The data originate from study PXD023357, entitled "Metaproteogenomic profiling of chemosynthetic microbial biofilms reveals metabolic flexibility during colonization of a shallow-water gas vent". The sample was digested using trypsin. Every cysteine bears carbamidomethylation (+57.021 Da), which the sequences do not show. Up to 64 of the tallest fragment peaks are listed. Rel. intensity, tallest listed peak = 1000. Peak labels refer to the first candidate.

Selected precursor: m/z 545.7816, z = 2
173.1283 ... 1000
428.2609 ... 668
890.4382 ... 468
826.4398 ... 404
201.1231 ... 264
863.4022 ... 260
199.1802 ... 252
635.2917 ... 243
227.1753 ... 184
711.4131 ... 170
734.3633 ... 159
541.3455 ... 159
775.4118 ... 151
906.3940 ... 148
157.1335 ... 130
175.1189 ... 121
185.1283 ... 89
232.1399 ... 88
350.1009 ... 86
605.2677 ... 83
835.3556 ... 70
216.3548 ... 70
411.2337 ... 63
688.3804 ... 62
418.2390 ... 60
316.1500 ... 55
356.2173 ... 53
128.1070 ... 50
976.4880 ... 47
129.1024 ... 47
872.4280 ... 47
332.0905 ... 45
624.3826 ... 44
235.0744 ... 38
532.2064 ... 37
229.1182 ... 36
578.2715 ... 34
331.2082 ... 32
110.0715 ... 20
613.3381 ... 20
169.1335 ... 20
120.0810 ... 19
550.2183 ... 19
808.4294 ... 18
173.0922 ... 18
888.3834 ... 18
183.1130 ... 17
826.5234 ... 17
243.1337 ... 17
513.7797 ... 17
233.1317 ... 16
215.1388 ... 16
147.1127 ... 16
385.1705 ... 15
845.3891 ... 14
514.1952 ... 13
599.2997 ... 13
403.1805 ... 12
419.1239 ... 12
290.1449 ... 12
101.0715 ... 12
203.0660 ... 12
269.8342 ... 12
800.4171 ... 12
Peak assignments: 173.1283 = a(2); 175.1189 = y(1); 183.1130 = b(2)-H2O; 201.1231 = b(2); 203.0660 = internal DS; 229.1182 = internal ID; 232.1399 = y(2); 235.0744 = internal SM(ox); 316.1500 = b(3); 331.2082 = y(3); 332.0905 = internal DSM(ox)-H2O; 350.1009 = internal DSM(ox); 385.1705 = b(4)-H2O; 403.1805 = b(4); 411.2337 = y(4)-NH3; 428.2609 = y(4); 513.7797 = prec-CH4SO++; 532.2064 = b(5)-H2O; 541.3455 = y(5); 550.2183 = b(5); 599.2997 = b(6)-CH4SO; 624.3826 = y(6)-CH4SO; 688.3804 = y(6); 711.4131 = y(7)-CH4SO; 775.4118 = y(7); 826.4398 = y(8)-CH4SO; 872.4280 = y(8)-H2O; 890.4382 = y(8)
Top candidate: SIDSM(ox)IPVGR (almost certain)
Modified residues: oxidation on M5 | Theoretical neutral mass: 1089.5488 Da | Precursor mass error: -0.2 ppm | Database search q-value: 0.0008